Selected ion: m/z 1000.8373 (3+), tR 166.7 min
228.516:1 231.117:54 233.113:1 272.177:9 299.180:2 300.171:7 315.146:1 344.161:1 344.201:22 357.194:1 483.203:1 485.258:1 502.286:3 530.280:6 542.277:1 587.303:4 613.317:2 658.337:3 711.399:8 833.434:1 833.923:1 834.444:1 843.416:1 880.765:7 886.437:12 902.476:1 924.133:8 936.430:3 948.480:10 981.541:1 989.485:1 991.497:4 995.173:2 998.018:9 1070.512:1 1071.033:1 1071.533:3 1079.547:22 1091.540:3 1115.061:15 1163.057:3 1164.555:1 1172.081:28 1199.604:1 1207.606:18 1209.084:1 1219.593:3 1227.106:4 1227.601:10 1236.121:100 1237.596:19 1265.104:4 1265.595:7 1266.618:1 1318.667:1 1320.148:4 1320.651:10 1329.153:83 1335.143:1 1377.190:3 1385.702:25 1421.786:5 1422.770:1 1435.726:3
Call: MVIWGANAYVTEEDSRIYQGIRDVSK
Confidence in the match: good
Elemental formula: C132H206N36O42S | Intensity explained: 85% | Cleavages seen: 11 of 25 | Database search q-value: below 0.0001 | Taxon: Mus musculus | Precursor neutral mass: 2999.490 Da | Stretches of unproven order: M1-V2, T11-E12, E13-D14, S15-K26
Peak assignments:
m/z 1421.786: y12
m/z 711.399: y12(2+)
m/z 833.434: y14(2+)
m/z 948.480: y16(2+)
m/z 998.018: y17(2+)
m/z 1079.547: y18(2+)
m/z 1115.061: y19(2+)
m/z 1172.081: y20(2+)
m/z 1207.606: y21(2+)
m/z 1236.121: y22(2+)
m/z 1329.153: y23(2+)
m/z 886.437: y23(3+)
m/z 1385.702: y24(2+)
m/z 924.133: y24(3+)
m/z 231.117: b2
m/z 344.201: b3
m/z 530.280: b4
m/z 587.303: b5
m/z 658.337: b6
m/z 843.416: b8
m/z 1071.033: y18-NH3(2+)
m/z 1227.106: y22-H2O(2+)
m/z 1227.601: y22-NH3(2+)
m/z 1320.148: y23-H2O(2+)
m/z 1320.651: y23-NH3(2+)
m/z 1377.190: y24-NH3(2+)
m/z 502.286: a4
m/z 272.177: IW-CO internal
m/z 300.171: IW internal
m/z 315.146: WGA internal
m/z 357.194: IWG internal
m/z 1071.533: y18-NH3(2+) isotope

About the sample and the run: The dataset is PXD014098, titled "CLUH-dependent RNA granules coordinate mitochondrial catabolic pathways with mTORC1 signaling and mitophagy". The sample comes from Mus musculus. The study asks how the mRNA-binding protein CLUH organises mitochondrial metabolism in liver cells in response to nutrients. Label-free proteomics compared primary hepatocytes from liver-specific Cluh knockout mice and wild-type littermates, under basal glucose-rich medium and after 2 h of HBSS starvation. Sample conditions: material: primary hepatocytes; genotype: liver-specific Cluh knockout. Protein digestion was performed with trypsin. The measurements used Q Exactive as the mass spectrometer and HCD for fragmentation.